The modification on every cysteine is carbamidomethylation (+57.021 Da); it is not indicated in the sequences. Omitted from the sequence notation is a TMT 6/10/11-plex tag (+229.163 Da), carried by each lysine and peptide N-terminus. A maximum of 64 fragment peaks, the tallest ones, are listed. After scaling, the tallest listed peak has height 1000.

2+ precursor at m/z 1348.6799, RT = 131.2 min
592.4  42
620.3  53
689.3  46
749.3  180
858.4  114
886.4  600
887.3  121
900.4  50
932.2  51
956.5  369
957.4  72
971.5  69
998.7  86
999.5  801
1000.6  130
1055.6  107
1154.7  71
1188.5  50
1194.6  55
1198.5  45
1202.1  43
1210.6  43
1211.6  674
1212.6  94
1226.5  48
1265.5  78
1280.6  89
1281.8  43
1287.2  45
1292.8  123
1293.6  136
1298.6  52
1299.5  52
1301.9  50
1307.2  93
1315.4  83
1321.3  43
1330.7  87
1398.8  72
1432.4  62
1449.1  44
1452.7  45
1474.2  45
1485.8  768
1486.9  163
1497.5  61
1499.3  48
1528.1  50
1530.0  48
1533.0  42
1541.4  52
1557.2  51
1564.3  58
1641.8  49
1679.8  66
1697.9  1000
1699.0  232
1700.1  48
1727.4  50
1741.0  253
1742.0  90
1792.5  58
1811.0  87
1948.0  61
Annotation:
689.3: y7
956.5: y10 +PVA
1055.6: y11 +V
1154.7: y12 +V
1398.8: y14 +PF
1485.8: y15 +S
1697.9: y17 +PD
1811.0: y18 +I
1948.0: y19 +H
620.3: b3 +FNE
749.3: b4 +E
886.4: b5 +H
999.5: b6 +I
1211.6: b8 +PD
1298.6: b9 +S
1641.8: b12 +PFV
1741.0: b13 +V
1679.8: y17-H2O
1194.6: b8-NH3
1280.6: b9-H2O
592.4: a3
858.4: a5
971.5: a6
887.3: b5 iso1
957.4: y10 iso1
1000.6: b6 iso1
1212.6: b8 iso1
1299.5: b9 iso1
1486.9: y15 iso1
1699.0: y17 iso1
1742.0: b13 iso1
Proposed sequence: FNEEHIPDSPFVVPVASPSGDAR
Reliability: secure, 99%
Modified residues: only the fixed ones
Monoisotopic mass: 2695.3445 Da
Bond coverage: 10 of 22
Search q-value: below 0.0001
Residues the ladder does not order: F1-E3, P7-D8, P10-F11, P14-A16, S17-R23

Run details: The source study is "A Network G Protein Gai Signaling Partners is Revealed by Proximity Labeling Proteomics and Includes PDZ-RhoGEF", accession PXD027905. Source species: Homo sapiens. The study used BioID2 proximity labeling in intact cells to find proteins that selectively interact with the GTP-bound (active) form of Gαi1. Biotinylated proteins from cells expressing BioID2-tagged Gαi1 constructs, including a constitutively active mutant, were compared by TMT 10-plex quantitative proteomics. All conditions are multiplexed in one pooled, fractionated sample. Digestion protease: trypsin. Acquired on Orbitrap Fusion with CID. Low-resolution MS/MS; allow 0.5 m/z on fragment masses.